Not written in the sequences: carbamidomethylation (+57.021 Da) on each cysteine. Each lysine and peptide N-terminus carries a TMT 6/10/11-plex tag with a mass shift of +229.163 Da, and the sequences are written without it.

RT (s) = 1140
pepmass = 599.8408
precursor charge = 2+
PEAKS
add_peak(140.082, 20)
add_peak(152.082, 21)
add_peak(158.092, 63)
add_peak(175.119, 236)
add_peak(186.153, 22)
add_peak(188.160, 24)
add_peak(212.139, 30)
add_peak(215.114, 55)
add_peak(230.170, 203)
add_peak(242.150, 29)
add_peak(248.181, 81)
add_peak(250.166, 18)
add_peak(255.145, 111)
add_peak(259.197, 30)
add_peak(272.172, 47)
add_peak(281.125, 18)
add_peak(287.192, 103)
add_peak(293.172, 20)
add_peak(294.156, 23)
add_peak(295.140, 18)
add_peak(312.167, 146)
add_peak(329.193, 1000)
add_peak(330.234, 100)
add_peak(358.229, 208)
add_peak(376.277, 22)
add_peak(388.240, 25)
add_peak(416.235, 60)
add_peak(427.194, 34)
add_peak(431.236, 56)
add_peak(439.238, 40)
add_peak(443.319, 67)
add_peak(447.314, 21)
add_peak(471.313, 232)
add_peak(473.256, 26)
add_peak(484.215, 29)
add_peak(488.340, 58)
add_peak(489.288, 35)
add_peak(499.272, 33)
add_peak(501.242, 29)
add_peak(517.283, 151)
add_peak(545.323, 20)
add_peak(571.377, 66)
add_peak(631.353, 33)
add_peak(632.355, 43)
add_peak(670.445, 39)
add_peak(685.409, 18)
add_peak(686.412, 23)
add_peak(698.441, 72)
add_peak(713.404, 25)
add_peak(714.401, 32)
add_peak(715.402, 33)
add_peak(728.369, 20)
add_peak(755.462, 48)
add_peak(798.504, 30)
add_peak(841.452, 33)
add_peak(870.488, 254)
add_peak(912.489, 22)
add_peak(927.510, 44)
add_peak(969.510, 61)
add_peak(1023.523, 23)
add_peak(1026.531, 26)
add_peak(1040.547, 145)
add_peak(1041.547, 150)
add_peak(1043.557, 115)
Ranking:
1. GALQVGDGPR, probability 0.99
PTMs: only the fixed ones | Formula: C48[13C]4H88N15[15N]O16 | Error: +0.1 ppm | Matched intensity: 65% | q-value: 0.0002 | Species: Rattus norvegicus | Precursor neutral mass: 1197.667 Da
Assigned peaks: y1 175.119 | y2 272.172 | y3 329.193 | y5 501.242 | y7 728.369 | y8 841.452 | y9 912.489 | b1 287.192 | b2 358.229 | b3 471.313 | b5 698.441 | b6 755.462 | b7 870.488 | b8 927.510 | y1-17 158.092 | y2-17 255.145 | y3-17 312.167 | y4-17 427.194 | y5-17 484.215 | a1 259.197 | a2 330.234 | a3 443.319 | a5 670.445 | int. LQ 242.150 | cleaved tag 230.170
Probably mixed in: GETPVNSTM[Oxidation]SIGQAR, charge 3, m/z 598.31; its peaks: b2 416.235 | y4 431.236 | b3 517.283 | y6 631.353 | b5 713.404

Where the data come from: Source organism: Rattus norvegicus. Experimental condition: material: whole brain. Peptides were generated by digestion with trypsin. Peptides were fragmented with HCD and the spectra were recorded on Orbitrap Fusion.